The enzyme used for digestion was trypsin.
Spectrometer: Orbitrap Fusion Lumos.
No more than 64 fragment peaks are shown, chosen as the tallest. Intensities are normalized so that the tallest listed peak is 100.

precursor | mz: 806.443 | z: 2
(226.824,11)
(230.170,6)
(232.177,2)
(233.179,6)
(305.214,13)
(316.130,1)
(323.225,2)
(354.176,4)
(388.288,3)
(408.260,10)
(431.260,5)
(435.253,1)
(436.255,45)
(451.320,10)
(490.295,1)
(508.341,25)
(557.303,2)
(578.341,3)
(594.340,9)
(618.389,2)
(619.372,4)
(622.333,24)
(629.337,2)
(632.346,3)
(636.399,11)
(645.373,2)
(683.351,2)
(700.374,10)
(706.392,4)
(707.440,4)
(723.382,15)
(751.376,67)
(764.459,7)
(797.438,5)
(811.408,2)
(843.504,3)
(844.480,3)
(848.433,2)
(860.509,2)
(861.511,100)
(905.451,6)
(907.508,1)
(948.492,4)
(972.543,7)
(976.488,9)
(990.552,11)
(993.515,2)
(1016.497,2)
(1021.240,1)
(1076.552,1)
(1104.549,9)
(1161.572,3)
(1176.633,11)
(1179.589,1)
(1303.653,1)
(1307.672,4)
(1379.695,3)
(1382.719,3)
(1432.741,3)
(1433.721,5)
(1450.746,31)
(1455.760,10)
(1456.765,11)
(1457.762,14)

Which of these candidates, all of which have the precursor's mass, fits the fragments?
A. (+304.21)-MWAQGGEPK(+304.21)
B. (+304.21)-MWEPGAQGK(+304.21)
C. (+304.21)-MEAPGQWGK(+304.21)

Candidate B, (+304.21)-MWEPGAQGK(+304.21). How many b and y ions match? 6 for A, 17 for B and 6 for C.

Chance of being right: 99%
Marked peaks: tag ion = 305.214 | internal-WE = 316.130 | internal-PGAQ = 354.176 | a1 = 408.260 | y6++ = 431.260 | b1 = 436.255 | y1 = 451.320 | y2 = 508.341 | a2 = 594.340 | y3-H2O = 618.389 | y3-NH3 = 619.372 | b2 = 622.333 | y3 = 636.399 | y4 = 707.440 | a3 = 723.382 | b3 = 751.376 | y5 = 764.459 | prec-H2O++ = 797.438 | y6-NH3 = 844.480 | b4 = 848.433 | y6 = 861.511 | b5 = 905.451 | a6 = 948.492 | y7-H2O = 972.543 | b6 = 976.488 | y7 = 990.552 | a7 = 1076.552 | b7 = 1104.549 | b8 = 1161.572 | y8 = 1176.633